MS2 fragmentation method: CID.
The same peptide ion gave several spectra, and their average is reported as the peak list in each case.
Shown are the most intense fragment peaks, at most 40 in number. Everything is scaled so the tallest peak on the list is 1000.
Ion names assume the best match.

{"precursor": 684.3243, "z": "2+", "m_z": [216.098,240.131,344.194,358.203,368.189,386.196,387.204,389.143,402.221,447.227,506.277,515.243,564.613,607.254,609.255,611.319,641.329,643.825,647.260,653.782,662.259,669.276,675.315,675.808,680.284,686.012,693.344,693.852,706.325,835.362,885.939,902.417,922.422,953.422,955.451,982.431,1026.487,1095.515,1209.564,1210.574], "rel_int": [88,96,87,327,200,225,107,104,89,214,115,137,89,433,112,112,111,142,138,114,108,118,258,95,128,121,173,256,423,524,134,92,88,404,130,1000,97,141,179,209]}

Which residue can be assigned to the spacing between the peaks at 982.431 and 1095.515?
Observed 113.084, residue mass 113.084, matched to leucine or isoleucine (L/I).

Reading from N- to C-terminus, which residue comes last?
The residue is lysine (K).

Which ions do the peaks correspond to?
447.227: y3; 607.254: y4; 706.325: y5; 835.362: y6; 982.431: y7; 1095.515: y8; 1209.564: y10; 216.098: b3; 386.196: b5; 368.189: b5-H2O; 515.243: b6-H2O; 358.203: a5; 675.315: precursor-H2O++; 675.808: precursor-NH3++; 389.143: int EVC[+57.0215]; 387.204: b5 iso1; 1210.574: y10 iso1

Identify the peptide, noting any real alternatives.
#1 GTGGIFEVC[+57.0215]WNK [0.99]

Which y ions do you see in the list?
y3, y4, y5, y6, y7, y8 and y10.